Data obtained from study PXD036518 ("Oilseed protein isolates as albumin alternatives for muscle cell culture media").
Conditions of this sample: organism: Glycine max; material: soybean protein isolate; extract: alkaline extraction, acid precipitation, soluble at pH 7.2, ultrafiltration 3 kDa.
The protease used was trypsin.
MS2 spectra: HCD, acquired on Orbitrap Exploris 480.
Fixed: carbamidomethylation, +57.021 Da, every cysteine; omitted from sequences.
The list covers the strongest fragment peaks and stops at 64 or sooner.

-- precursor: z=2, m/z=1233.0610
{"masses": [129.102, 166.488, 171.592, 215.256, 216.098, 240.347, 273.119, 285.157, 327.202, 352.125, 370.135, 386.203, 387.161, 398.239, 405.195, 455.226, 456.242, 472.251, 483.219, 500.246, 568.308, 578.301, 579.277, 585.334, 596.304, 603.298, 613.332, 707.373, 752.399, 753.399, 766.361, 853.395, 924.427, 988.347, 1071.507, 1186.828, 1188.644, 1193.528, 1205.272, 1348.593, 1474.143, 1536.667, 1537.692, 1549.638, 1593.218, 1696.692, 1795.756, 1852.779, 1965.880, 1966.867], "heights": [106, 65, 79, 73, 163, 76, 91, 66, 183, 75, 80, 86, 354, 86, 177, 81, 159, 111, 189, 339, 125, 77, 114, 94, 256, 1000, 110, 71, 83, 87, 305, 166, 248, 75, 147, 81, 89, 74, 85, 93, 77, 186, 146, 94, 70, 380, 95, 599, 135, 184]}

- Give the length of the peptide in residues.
  22 residues long.

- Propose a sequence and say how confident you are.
  #1 NTGNLLGVCGMNYFASYPTKEE, probability 99%

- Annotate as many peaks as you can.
  y5 (603.298), y16 (1852.779), y14 (1696.692), b4 (387.161), b5 (500.246), y6 (766.361), b6-NH3 (596.304), y8 (924.427), b5-NH3 (483.219), y13 (1536.667), y17 isotope (1966.867), int PTK (327.202), y3 (405.195), y7 (853.395), b2 (216.098), int PTKE (456.242), y9 (1071.507), y17 (1965.880), a5 (472.251), b6 (613.332), y15 (1795.756), a6 (585.334), y11 (1348.593), b3 (273.119), int GNLL (398.239), int TGNL (386.203), b8-NH3 (752.399), b4-NH3 (370.135), int GNL (285.157)

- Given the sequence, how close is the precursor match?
  The theoretical m/z is 1233.0592, which gives an error of +1.4 ppm.

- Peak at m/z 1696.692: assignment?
  mz=1696.692; ion=y14; description=the last 14 residues (CGMNYFASYPTKEE), charge 1+

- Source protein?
  P34 probable thiol protease (P22895, Glycine max), residues 338 to 359 (other genes whose proteins hold it: 1).